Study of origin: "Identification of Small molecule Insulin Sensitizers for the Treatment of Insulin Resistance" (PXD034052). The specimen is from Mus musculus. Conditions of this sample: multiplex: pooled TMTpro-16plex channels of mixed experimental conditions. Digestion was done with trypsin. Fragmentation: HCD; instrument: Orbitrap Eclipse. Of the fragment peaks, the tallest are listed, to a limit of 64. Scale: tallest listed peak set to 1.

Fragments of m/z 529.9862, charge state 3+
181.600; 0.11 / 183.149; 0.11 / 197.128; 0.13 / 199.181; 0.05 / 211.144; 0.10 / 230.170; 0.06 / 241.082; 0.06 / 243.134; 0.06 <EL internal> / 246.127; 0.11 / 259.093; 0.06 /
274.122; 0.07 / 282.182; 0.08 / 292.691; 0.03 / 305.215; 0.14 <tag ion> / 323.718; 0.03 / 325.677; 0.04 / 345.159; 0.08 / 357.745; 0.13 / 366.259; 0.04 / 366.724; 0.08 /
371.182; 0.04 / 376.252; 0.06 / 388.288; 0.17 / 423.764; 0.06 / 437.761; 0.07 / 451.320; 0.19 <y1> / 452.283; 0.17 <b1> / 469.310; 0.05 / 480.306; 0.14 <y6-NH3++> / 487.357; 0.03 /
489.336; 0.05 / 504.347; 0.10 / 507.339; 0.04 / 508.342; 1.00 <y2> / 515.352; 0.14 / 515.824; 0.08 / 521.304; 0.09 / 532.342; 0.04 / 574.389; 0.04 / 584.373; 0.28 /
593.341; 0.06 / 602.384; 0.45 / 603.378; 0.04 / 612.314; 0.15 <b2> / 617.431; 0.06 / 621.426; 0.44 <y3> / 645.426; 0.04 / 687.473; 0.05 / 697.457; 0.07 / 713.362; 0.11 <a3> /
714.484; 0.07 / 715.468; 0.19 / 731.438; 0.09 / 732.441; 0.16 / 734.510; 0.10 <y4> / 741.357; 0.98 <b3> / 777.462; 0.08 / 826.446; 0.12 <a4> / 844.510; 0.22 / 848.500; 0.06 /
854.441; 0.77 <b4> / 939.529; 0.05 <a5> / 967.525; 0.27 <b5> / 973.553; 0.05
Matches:
1. (+304.21)-FC(+57.02)ELLIGK(+304.21) [firm, 99%]
Monoisotopic mass: 1586.9351 Da
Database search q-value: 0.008
Taxon: Mus musculus
Observed mass: 1586.937 Da
Residues whose order the peaks leave open: none